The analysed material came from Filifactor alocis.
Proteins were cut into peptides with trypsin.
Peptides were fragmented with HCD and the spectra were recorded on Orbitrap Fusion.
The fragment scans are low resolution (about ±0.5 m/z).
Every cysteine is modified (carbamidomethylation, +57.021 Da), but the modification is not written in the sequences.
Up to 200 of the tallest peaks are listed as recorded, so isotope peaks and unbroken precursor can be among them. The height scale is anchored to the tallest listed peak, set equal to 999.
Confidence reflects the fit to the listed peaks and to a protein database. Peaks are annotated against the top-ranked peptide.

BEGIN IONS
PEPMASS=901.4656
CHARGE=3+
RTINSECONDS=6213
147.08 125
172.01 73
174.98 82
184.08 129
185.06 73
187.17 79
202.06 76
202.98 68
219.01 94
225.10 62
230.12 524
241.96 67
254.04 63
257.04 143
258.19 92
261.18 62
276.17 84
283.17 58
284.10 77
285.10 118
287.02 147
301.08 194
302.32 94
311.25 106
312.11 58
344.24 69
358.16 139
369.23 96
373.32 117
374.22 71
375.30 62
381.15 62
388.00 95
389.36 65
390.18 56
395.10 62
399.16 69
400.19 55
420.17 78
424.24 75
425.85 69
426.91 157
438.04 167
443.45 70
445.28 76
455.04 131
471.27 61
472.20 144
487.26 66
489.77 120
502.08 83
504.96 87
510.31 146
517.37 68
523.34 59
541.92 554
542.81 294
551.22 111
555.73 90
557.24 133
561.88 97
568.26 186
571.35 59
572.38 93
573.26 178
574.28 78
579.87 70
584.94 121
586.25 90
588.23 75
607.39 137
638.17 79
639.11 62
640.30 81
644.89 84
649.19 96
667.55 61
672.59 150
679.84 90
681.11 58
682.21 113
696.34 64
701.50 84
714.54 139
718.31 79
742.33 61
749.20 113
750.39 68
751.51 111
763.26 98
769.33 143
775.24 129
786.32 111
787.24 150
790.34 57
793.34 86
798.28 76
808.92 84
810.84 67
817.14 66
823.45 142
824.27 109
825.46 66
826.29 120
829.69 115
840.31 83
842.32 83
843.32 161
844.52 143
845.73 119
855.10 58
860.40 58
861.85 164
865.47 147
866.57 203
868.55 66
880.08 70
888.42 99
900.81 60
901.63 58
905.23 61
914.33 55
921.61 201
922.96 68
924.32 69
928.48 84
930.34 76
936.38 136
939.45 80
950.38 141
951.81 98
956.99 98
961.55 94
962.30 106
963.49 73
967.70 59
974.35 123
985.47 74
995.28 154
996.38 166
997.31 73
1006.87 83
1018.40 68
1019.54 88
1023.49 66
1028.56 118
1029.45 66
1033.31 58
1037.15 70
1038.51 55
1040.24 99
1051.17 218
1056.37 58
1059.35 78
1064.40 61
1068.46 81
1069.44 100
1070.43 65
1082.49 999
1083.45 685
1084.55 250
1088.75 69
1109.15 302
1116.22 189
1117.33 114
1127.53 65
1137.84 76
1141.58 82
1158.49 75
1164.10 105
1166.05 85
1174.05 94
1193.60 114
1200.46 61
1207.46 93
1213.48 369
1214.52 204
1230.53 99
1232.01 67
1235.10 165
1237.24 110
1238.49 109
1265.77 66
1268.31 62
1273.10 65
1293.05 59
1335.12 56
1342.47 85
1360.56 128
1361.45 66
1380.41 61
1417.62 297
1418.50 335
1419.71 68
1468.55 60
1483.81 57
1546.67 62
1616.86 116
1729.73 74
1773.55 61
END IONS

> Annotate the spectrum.
| m/z | ion |
|---|---|
| 147.08 | y1 |
| 373.32 | y3 |
| 510.31 | y4 |
| 786.32 | y6 |
| 914.33 | y7 |
| 985.47 | y8 |
| 1082.49 | y9 |
| 541.92 | y9 2+ |
| 1213.48 | y10 |
| 607.39 | y10 2+ |
| 1360.56 | y11 |
| 1417.62 | y12 |
| 1616.86 | y14 |
| 808.92 | y14 2+ |
| 1729.73 | y15 |
| 865.47 | y15 2+ |
| 1116.22 | y19 2+ |
| 1237.24 | y22 2+ |
| 230.12 | b2 |
| 301.08 | b3 |
| 358.16 | b4 |
| 472.20 | b5 |
| 860.40 | b8 |
| 640.30 | y5-NH3 |
| 769.33 | y6-NH3 |
| 455.04 | b5-NH3 |
| 842.32 | b8-H2O |
| 843.32 | b8-NH3 |
| 1068.46 | b10-H2O |
| 1069.44 | b10-NH3 |
| 202.06 | a2 |
| 1342.47 | b13 or y11-H2O |
| 1070.43 | b10-NH3 isotope |
| 1083.45 | y9 isotope |
| 1214.52 | y10 isotope |
| 1361.45 | y11 isotope |

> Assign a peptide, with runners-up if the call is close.
NDAGNIQFLLAQGFMPAQEFHLIK
How sure: very high
Alternative assignments: -

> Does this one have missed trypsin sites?
The peptide contains none.